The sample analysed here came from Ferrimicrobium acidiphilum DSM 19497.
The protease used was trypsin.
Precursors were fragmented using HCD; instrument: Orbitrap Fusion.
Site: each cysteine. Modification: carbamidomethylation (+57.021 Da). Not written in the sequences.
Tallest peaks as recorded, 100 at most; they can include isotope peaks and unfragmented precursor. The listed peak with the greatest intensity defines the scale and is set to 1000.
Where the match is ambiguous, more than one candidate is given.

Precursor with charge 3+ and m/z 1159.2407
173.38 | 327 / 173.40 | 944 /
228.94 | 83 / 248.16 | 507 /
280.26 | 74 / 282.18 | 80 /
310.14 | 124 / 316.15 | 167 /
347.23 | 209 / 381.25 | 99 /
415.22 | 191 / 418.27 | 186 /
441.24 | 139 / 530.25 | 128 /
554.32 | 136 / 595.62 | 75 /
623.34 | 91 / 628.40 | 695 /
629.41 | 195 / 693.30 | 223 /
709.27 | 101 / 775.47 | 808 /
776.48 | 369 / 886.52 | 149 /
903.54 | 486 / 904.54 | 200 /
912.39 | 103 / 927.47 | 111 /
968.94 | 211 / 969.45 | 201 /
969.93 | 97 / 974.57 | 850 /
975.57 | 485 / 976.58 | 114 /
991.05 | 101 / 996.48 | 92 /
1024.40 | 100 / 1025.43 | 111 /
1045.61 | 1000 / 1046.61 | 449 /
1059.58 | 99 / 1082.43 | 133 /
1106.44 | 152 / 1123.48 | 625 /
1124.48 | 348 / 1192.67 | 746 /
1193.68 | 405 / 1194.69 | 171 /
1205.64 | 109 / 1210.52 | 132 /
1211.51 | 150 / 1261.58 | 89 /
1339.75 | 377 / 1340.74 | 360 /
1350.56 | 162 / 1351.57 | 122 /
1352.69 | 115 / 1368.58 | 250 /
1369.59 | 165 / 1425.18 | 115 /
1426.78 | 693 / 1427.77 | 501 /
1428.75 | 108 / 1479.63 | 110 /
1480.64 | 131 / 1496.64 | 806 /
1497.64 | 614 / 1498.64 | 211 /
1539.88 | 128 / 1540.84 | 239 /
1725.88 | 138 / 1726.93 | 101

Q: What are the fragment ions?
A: 248.16 [y2 +TK], 347.23 [y3 +V], 418.27 [y4 +A], 628.40 [y6 +PI], 775.47 [y7 +F], 903.54 [y8 +Q], 974.57 [y9 +A], 1045.61 [y10 +A], 1192.67 [y11 +F], 1339.75 [y12 +F], 1426.78 [y13 +S], 1539.88 [y14 +L], 316.15 [b3 +SDL], 415.22 [b4 +V], 530.25 [b5 +D], 693.30 [b6 +Y], 1024.40 [b9 +GCN], 1123.48 [b10 +V], 1210.52 [b11 +S], 1368.58 [b13 +SA], 1496.64 [b14 +Q], 1106.44 [b10-NH3], 1350.56 [b13-H2O], 381.25 [internal PIAV], 441.24 [internal PTEL], 554.32 [internal PTELL], 629.41 [y6 isotope], 776.48 [y7 isotope], 904.54 [y8 isotope], 975.57 [y9 isotope], 976.58 [y9 2nd isotope], 1046.61 [y10 isotope], 1124.48 [b10 isotope], 1193.68 [y11 isotope], 1194.69 [y11 2nd isotope], 1340.74 [y12 isotope], 1351.57 [b13-H2O isotope], 1369.59 [b13 isotope], 1497.64 [b14 isotope], 1498.64 [b14 2nd isotope]

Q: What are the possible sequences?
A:
1. SDLVDYGCNVSSAQPTELLSFFAAQFPIAVTK, 99%